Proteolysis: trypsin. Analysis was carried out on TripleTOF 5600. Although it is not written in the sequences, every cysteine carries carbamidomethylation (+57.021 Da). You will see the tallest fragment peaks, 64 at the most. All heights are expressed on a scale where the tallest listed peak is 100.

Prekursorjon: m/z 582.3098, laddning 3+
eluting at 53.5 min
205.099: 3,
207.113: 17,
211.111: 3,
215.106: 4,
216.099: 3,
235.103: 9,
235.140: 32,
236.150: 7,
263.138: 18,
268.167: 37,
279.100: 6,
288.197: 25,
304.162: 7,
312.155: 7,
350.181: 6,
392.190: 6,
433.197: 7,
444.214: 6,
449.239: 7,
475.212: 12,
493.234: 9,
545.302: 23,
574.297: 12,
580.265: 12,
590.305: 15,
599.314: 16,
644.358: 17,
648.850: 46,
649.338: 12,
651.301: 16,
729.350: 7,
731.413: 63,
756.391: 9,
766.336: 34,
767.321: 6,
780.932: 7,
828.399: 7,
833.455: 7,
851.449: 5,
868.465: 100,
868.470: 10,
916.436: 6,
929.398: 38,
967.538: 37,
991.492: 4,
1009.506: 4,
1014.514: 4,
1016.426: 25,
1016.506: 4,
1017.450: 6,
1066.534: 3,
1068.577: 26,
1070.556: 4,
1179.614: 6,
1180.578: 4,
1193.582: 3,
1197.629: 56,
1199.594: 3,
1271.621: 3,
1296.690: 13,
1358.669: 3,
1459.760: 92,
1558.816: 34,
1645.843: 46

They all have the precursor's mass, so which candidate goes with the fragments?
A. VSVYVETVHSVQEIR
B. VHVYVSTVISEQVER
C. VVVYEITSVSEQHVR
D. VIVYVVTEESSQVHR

Answer: A, VSVYVETVHSVQEIR.

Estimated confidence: almost certain
Annotation:
m/z 288.20: y(2)
m/z 545.30: y(4)
m/z 731.41: y(6)
m/z 868.47: y(7)
m/z 967.54: y(8)
m/z 1068.58: y(9)
m/z 1197.63: y(10)
m/z 599.31: y(10)^2+
m/z 1296.69: y(11)
m/z 648.85: y(11)^2+
m/z 1459.76: y(12)
m/z 1558.82: y(13)
m/z 1645.84: y(14)
m/z 449.24: b(4)
m/z 1014.51: b(9)
m/z 851.45: y(7)-NH3
m/z 1179.61: y(10)-H2O
m/z 1180.58: y(10)-NH3
m/z 590.31: y(10)-H2O^2+
m/z 268.17: b(3)-H2O
m/z 263.14: int. VY